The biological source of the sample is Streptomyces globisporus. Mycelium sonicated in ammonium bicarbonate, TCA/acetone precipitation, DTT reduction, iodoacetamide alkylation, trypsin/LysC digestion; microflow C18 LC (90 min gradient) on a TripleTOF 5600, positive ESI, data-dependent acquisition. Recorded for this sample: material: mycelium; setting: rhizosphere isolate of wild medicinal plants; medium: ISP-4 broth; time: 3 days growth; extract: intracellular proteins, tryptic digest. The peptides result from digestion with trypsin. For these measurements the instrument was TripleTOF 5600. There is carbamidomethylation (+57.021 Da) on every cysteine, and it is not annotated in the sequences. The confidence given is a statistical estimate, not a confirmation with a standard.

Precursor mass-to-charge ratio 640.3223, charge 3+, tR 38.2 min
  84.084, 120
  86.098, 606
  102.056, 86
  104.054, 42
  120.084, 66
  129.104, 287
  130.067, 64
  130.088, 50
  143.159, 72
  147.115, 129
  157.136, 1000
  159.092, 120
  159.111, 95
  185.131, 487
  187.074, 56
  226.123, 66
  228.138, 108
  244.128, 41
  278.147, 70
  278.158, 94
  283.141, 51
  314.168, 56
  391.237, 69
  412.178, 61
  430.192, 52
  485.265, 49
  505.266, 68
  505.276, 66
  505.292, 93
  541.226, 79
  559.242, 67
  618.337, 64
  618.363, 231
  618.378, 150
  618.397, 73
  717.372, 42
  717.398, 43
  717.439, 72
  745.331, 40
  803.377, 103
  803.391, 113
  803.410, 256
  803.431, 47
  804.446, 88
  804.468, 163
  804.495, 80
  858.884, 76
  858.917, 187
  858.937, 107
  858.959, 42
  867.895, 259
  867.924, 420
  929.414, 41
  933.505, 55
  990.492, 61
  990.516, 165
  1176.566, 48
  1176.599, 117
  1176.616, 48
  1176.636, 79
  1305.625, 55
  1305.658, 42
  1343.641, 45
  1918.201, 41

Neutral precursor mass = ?
1917.945 Da, the result of (m/z minus 1.00728) times 3.

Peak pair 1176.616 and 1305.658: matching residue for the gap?
A residue mass of 129.043, that of glutamate (E), matches the observed gap of 129.042.

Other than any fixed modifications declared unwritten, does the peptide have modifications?
Nope.

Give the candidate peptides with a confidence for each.
ALEGDKEWGESVLNLMK 99%

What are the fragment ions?
157.136: a(2)
86.098: imm L/I
185.131: b(2)
867.924: y(15)^2
129.104: y(1)-18
803.410: y(14)^2
618.363: y(5)
858.917: y(15)-18^2
990.516: y(9)
804.468: y(7)
147.115: y(1)
159.092: imm W
278.158: y(2)
102.056: imm E
717.439: y(6)
391.237: y(3)
505.276: y(4)
187.074: int. EG
314.168: b(3)
933.505: y(8)
430.192: int. EGDK
130.088: y(1)-17
1176.616: y(10)
717.372: y(12)^2
104.054: imm M
1305.658: y(11)
244.128: int. DK

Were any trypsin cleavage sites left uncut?
The count is 1, after K6.

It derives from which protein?
Elongation factor Tu (tuf, A0ABN8UYK9), residues 180 to 196.

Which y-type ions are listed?
y1, y2, y3, y4, y5, y6, y7, y8, y9, y10, y11, y12, y14 and y15.